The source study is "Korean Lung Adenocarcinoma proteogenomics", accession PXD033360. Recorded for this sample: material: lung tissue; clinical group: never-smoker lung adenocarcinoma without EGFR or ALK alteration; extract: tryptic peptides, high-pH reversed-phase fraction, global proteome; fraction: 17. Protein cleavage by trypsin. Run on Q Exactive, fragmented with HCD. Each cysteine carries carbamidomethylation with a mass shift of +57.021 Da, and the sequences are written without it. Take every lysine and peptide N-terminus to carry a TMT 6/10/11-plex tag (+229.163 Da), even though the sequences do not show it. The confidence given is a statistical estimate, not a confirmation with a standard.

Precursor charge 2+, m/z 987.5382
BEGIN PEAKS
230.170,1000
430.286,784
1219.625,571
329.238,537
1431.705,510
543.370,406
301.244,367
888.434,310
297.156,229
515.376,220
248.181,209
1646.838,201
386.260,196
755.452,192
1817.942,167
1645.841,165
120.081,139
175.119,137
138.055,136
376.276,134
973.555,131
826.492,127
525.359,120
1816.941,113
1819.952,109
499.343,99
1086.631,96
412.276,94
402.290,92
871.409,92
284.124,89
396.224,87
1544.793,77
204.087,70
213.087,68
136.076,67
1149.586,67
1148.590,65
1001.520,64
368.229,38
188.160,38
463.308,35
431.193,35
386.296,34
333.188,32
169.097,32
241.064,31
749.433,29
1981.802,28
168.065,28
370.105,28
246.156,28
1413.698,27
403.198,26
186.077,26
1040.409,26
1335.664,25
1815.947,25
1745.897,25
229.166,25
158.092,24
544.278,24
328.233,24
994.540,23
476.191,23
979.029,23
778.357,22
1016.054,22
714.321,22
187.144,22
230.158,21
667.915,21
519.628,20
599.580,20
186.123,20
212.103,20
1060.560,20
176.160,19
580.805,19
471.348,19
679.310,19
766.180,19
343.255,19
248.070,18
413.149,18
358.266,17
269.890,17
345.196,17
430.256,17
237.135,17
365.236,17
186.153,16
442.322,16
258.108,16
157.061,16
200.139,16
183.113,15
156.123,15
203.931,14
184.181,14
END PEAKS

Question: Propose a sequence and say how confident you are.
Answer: VTLPDAFLPAQVCSAR
Est. probability: 99%

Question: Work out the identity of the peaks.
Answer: F immonium at 120.081, y1-NH3 at 158.092, int. PA at 169.097, y1 at 175.119, int. PD at 213.087, intact tag at 230.170, y2 at 246.156, int. CS at 248.070, int. PDA at 284.124, int. PAQ at 297.156, a1 at 301.244, b1 at 329.238, y3 at 333.188, int. PAQV at 396.224, a2 at 402.290, b2-H2O at 412.276, b2 at 430.286, int. PDAF at 431.193, y4-NH3 at 476.191, a3 at 515.376, b3-H2O at 525.359, b3 at 543.370, int. PDAFL at 544.278, b5 at 755.452, b6 at 826.492, y8-NH3 at 871.409, y8 at 888.434, b7 at 973.555, precursor-NH3++ at 979.029, y9 at 1001.520, b8 at 1086.631, y10 at 1148.590, y10 iso1 at 1149.586, y11 at 1219.625, y13-H2O at 1413.698, y13 at 1431.705, y14 at 1544.793, y15 at 1645.841, y15 iso1 at 1646.838

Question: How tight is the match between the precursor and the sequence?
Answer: The error is +0.6 ppm, given a calculated m/z of 987.5376.